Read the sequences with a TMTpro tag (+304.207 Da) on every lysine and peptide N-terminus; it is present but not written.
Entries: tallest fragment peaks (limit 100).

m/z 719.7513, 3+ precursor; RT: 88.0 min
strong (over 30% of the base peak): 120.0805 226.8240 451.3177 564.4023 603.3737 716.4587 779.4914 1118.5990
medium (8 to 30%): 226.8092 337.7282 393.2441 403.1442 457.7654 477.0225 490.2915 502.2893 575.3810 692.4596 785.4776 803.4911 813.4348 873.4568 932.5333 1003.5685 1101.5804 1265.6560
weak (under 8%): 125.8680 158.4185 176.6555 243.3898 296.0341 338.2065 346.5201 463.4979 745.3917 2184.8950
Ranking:
- QGLLSEADFLSQIK: 99%
Modified residues: only the fixed ones; Chemical formula: C85[13C]14H163N19[15N]4O29; Explained intensity: 68%; Cleavages seen: 12 of 13; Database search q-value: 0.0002; Source protein: Conserved hypothetical iron-regulated protein (Bd2410, Q6MKI0); Neutral mass: 2156.232 Da; Order not fixed by the main ion series: Q1-G2
Assignments:
y1: 451.3177
y2: 564.4023
y3: 692.4596
y4: 779.4914
b2: 490.2915
b3: 603.3737
b4: 716.4587
b5: 803.4911
b6: 932.5333
b7: 1003.5685
b8: 1118.5990
b9: 1265.6560
b5-H2O: 785.4776
a3: 575.3810
int SEAD: 403.1442
immonium F: 120.0805

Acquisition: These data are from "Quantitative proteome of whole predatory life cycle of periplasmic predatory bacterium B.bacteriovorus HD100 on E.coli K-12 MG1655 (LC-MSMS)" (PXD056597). The origin of the sample is Bdellovibrio bacteriovorus HD100. Sample conditions: strain: HD100 and K-12 MG1655; material: cell pellet; genotype: wild type; medium: Ca/HEPES buffer. Enzyme used for proteolysis: trypsin. MS used: Orbitrap Fusion Lumos.